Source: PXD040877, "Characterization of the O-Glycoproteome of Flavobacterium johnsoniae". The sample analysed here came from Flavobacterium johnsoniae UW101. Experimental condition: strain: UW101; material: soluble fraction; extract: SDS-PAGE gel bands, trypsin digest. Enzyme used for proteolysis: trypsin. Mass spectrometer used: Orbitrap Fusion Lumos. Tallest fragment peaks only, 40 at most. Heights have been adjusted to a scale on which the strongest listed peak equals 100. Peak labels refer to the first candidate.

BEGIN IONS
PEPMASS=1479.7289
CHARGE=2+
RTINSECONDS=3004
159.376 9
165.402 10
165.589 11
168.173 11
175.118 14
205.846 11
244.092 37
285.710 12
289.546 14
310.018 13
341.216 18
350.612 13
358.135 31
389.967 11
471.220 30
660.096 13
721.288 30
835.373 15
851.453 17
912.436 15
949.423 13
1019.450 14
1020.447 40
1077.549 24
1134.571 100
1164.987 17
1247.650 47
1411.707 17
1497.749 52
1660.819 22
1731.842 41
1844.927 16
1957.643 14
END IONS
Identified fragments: 175.118 (y1); 244.092 (b2); 341.216 (int NLL); 358.135 (b3); 471.220 (b4); 851.453 (y7); 912.436 (b9); 1077.549 (y9); 1134.571 (y10); 1247.650 (y11); 1497.749 (y13); 1660.819 (y14); 1731.842 (y15); 1844.927 (y16)
Putative IDs:
1. NENLLAEGATTIAYSYIGPELTEAVYR (confidence 99%)
Formula: C132H204N32O45
Theoretical neutral mass: 2957.4658 Da
Backbone bonds with an ion: 13 of 26
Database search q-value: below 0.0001
Protein match: Enoyl-[acyl-carrier-protein] reductase [NADH] (fabV, A5FE91)
Precursor neutral mass: 2957.443 Da